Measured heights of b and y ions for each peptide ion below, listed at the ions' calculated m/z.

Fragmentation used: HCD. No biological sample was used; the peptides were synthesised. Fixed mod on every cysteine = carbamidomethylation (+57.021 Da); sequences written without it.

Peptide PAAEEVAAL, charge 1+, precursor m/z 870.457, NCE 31
169.0972 19 b(2)+
203.1390 2 y(2)+
240.1343 37 b(3)+
274.1761 1 y(3)+
369.1768 53 b(4)+
498.2195 100 b(5)+
597.2878 60 b(6)+
668.3250 42 b(7)+
739.3621 15 b(8)+

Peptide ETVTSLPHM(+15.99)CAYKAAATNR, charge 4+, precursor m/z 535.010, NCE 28
175.1190 1 y(1)+
231.0975 7 b(2)+
302.1641 2 y(6)++
366.2116 3 y(7)++
390.2096 4 y(3)+
461.2467 10 y(4)+
470.5519 15 y(12)+++
502.9029 100 y(13)+++
532.2838 18 y(5)+
540.5975 23 y(14)+++
563.2771 3 y(10)++
569.6082 41 y(15)+++
583.2762 1 b(16)+++
603.2908 96 y(16)+++
636.3136 17 y(17)+++
636.7948 9 y(11)++
669.9962 2 y(18)+++
705.3243 14 y(12)++
731.4158 5 y(7)+
753.8506 75 y(13)++
810.3927 6 y(14)++
853.9087 6 y(15)++
904.4326 3 y(16)++

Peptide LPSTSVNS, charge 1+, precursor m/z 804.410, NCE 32
211.1441 66 b(2)+
220.0928 59 y(2)+
298.1761 42 b(3)+
399.2238 51 b(4)+
486.2558 71 b(5)+
585.3243 62 b(6)+
691.3257 100 y(7)+
699.3672 56 b(7)+

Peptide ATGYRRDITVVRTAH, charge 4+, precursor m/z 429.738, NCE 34
156.0768 100 y(1)+
173.0921 11 b(2)+
227.1139 9 y(2)+
292.1692 3 y(5)++
328.1616 8 y(3)+
341.7034 5 y(6)++
353.1932 8 b(6)++
389.8913 2 y(10)+++
392.2272 13 y(7)++
410.7067 53 b(7)++
448.7693 5 y(8)++
463.5967 25 b(12)+++
467.2487 11 b(8)++
484.2627 8 y(4)+
497.2793 28 b(13)+++
506.2827 10 y(9)++
515.2866 14 y(13)+++
517.7725 17 b(9)++
520.9584 21 b(14)+++
548.9691 9 y(14)+++
567.3067 12 b(10)++
583.3311 14 y(5)+
584.3333 4 y(10)++
616.8409 3 b(11)++
682.3995 10 y(6)+
745.4153 1 b(13)++
783.4471 9 y(7)+
896.5312 1 y(8)+

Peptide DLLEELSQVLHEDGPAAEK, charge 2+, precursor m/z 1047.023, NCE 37
147.1128 15 y(1)+
229.1183 100 b(2)+
276.1554 13 y(2)+
342.2024 39 b(3)+
347.1925 19 y(3)+
471.2449 30 b(4)+
515.2824 10 y(5)+
572.3038 54 y(6)+
600.2875 20 b(5)+
687.3308 32 y(7)+
713.3716 11 b(6)+
800.4036 9 b(7)+
816.3734 21 y(8)+
953.4323 30 y(9)+
1066.5164 28 y(10)+
1165.5848 9 y(11)+
1380.6754 19 y(13)+

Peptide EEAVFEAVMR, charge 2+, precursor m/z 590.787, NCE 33
175.1190 18 y(1)+
259.0925 18 b(2)+
306.1594 6 y(2)+
330.1296 16 b(3)+
376.6916 3 y(6)++
405.2278 8 y(3)+
429.1980 1 b(4)+
476.2650 27 y(4)+
605.3076 35 y(5)+
752.3760 100 y(6)+
851.4444 20 y(7)+
922.4815 30 y(8)+
1051.5240 1 y(9)+

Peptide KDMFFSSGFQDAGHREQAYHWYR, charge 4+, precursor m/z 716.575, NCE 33
175.1190 54 y(1)+
244.1292 19 b(2)+
331.1639 16 y(4)++
338.1823 9 y(2)+
375.1697 9 b(3)+
378.6729 5 b(6)++
448.2141 5 y(6)++
522.2381 20 b(4)+
524.2616 27 y(3)+
525.2518 16 y(12)+++
654.8152 6 y(9)++
655.3030 8 y(15)+++
661.3205 22 y(4)+
669.3065 16 b(5)+
703.3209 8 y(17)+++
723.3447 15 y(10)++
732.3316 11 y(18)+++
751.8555 39 y(11)++
787.3740 95 y(12)++
824.3839 9 y(5)+
844.8875 100 y(13)++
895.4210 9 y(6)+
900.3920 46 b(8)+
908.9167 55 y(14)++
982.4510 10 y(15)++
1010.9617 27 y(16)++
1047.4604 10 b(9)+
1054.4777 15 y(17)++
1097.9938 24 y(18)++
1171.5280 13 y(19)++